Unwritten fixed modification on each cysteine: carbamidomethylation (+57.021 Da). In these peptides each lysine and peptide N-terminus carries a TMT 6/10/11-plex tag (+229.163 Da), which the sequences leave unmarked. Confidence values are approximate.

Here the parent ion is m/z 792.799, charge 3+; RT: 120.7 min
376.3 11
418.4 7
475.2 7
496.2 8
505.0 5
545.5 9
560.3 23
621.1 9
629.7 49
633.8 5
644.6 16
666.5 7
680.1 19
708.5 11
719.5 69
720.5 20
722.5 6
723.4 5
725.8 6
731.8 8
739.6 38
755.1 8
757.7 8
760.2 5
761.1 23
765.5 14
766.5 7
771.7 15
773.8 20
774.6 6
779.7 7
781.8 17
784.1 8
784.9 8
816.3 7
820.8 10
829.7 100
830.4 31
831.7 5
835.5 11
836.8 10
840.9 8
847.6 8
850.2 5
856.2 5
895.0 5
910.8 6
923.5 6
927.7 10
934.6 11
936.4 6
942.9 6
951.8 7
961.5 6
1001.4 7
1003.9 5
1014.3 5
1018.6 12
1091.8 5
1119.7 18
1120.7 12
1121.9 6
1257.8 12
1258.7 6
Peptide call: LHIIEVGQPAAGNQPFVK 0.99
Calculated mass: 2375.3731 Da
Intensity explained: 59%
Protein match: Clathrin heavy chain 2 (CLTCL1, P53675)
Organism: Homo sapiens
Observed mass: 2375.375 Da
Assignments: 376.3 [y1], 719.5 [y4], 847.6 [y5], 961.5 [y6], 1018.6 [y7], 545.5 [y8^2], 1257.8 [y10], 629.7 [y10^2], 771.7 [y13^2], 835.5 [b5], 418.4 [b5^2], 934.6 [b6], 1119.7 [b8], 560.3 [b8^2], 644.6 [b10^2], 680.1 [b11^2], 708.5 [b12^2], 765.5 [b13^2], 829.7 [b14^2], 830.4 [y5-17], 720.5 [y4 iso1], 1120.7 [b8 iso1], 1258.7 [y10 iso1]

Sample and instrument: Sampled organism(s): Homo sapiens. Proteolysis: trypsin. Which instrument and fragmentation? Orbitrap Fusion and CID. Expect fragment mass errors of up to 0.5 m/z.